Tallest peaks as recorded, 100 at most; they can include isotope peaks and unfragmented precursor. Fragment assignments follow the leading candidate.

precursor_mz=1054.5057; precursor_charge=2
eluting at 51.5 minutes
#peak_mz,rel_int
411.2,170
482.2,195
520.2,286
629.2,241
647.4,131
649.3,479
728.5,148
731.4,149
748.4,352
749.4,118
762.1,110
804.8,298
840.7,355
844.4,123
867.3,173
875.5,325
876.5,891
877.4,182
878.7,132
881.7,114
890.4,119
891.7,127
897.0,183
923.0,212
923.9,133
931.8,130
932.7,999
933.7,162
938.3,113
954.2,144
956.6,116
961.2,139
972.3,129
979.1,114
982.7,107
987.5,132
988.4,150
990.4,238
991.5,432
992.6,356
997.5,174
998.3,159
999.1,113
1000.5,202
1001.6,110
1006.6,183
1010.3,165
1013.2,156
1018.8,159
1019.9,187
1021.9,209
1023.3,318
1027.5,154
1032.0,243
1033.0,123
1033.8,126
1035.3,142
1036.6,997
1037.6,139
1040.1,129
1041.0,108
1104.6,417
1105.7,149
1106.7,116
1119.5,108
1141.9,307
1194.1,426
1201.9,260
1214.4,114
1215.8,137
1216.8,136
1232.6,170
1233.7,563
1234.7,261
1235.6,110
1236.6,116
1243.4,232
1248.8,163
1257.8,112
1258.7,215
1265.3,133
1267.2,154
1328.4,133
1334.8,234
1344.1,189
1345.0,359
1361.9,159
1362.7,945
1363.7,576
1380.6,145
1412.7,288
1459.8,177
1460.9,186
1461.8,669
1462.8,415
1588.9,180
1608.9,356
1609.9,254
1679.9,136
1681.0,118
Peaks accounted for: 520.2 y4 | 649.3 y5 | 748.4 y6 | 876.5 y7 | 991.5 y8 | 1104.6 y9 | 1233.7 y10 | 1362.7 y11 | 1461.8 y12 | 1608.9 y13 | 1679.9 y14 | 840.7 y14(2+) | 932.7 y16(2+) | 647.4 b6 | 875.5 b8 | 1232.6 b11 | 1459.8 b13 | 1588.9 b14 | 411.2 b4-H2O | 728.5 b7-H2O | 731.4 y6-NH3 or y12(2+) | 749.4 y6 iso1 | 877.4 y7 iso1 | 1105.7 y9 iso1 | 1234.7 y10 iso1 | 1363.7 y11 iso1 | 1460.9 b13 iso1 | 1462.8 y12 iso1 | 1609.9 y13 iso1 | 1681.0 y14 iso1
Candidates:
1) EDLAAFVEELDKVESQ(+0.98)ER - 0.95
PTMs: deamidation on Q16; Formula: C90H142N22O36; Intensity explained: 45%; Bond coverage: 12 of 17; Species: Homo sapiens

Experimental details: The sample derives from Homo sapiens. The sample: strain: HEK293T; material: cells; treatment: bait: MALAT1-targeting guide RNA; method: CARPID proximity labelling, LC-MS/MS. For digestion, trypsin was used. Fragment masses are of low resolution, good to about 0.5 m/z.